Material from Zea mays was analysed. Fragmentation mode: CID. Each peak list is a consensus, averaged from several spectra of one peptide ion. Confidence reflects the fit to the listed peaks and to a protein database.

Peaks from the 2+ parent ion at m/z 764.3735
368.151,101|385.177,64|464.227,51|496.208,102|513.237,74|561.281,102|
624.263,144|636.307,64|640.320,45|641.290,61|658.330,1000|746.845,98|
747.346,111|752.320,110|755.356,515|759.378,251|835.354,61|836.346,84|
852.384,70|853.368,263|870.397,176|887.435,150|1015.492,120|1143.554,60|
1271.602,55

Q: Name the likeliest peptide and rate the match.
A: QQQQQQTPPSETK
Assignment confidence: 0.99

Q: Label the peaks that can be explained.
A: 368.151 = b3-17, 385.177 = b3, 464.227 = y4, 496.208 = b4-17, 513.237 = b4, 561.281 = y5, 624.263 = b5-17, 636.307 = y11^2, 640.320 = y6-18, 641.290 = b5, 658.330 = y6, 752.320 = b6-17, 755.356 = precursor-18^2, 759.378 = y7, 852.384 = b7-18, 853.368 = b7-17, 870.397 = b7, 887.435 = y8, 1015.492 = y9, 1143.554 = y10, 1271.602 = y11